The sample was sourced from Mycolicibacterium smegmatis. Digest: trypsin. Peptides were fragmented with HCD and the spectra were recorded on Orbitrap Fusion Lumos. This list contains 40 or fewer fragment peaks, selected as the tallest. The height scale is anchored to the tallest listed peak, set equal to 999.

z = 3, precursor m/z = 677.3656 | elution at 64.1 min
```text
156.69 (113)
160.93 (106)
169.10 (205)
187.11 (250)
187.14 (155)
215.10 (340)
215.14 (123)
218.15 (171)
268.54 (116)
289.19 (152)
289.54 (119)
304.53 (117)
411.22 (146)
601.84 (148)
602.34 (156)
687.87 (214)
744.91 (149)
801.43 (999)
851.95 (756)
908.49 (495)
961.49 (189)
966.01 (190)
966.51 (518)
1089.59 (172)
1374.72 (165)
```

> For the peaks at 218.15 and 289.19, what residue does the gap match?
Gap: 71.04 | Match: alanine (A) | Residue mass: 71.04

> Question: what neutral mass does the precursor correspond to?
With 1.00728 as the proton mass, (m/z − 1.00728) × 3 = 2029.075 Da.

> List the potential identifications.
VDLTGGLGDIKIDMAELAAK - high

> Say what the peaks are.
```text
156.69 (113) [unknown]
160.93 (106) [unknown]
169.10 (205) [unknown]
187.11 (250) [a2+]
187.14 (155) [int(LT-CO)]
215.10 (340) [b2+]
215.14 (123) [int(LT)]
218.15 (171) [y2+]
268.54 (116) [unknown]
289.19 (152) [y3+]
289.54 (119) [unknown]
304.53 (117) [unknown]
411.22 (146) [b4-H2O+]
601.84 (148) [y11++]
602.34 (156) [y6+]
687.87 (214) [y13++]
744.91 (149) [unknown]
801.43 (999) [y16++]
851.95 (756) [y17++]
908.49 (495) [y18++]
961.49 (189) [y9+]
966.01 (190) [y19++]
966.51 (518) [unknown]
1089.59 (172) [y10+]
1374.72 (165) [y13+]
```

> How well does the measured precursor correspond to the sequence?
The calculated m/z is 677.3661, so the error is -0.8 ppm.

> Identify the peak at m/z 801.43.
m/z 801.43 corresponds to y16++, i.e. the last 16 residues (GGLGDIKIDMAELAAK), charge 2+.